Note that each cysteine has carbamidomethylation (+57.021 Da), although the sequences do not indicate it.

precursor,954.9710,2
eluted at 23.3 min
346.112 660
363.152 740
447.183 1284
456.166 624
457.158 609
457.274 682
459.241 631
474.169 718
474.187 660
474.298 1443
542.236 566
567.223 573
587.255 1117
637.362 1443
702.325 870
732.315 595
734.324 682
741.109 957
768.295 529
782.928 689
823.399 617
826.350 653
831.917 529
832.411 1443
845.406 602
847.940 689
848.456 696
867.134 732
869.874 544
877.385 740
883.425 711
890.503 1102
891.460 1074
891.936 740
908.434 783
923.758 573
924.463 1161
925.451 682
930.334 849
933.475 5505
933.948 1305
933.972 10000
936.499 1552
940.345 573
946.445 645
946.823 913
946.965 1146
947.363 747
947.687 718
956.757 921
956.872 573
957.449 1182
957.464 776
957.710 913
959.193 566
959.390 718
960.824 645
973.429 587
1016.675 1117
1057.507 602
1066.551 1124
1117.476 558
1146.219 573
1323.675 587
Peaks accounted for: 936.499 y8 | 474.298 y4 | 637.362 y5 | 587.255 b5 | 457.274 y4-NH3 | 474.187 b4 | 946.445 precursor-NH3(2+) | 456.166 b4-H2O | 457.158 b4-NH3 | 973.429 b8
Best candidate: SEEQLKEEGIEYK(+43.01)VGK [unlikely, 25%]; alternatively SEEQLKEEGIEYKVGK(+43.01) [unlikely, 15%]
The fragments leave the site open.
Neutral mass: 1907.927 Da

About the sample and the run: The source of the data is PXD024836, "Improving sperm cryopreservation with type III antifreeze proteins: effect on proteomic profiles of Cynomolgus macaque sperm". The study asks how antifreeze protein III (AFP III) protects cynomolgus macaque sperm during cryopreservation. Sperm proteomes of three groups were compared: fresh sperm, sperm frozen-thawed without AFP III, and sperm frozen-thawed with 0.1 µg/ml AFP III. The sample: organism: Macaca fascicularis; material: sperm. Proteins were cut into peptides with trypsin. Instrument = timsTOF Pro.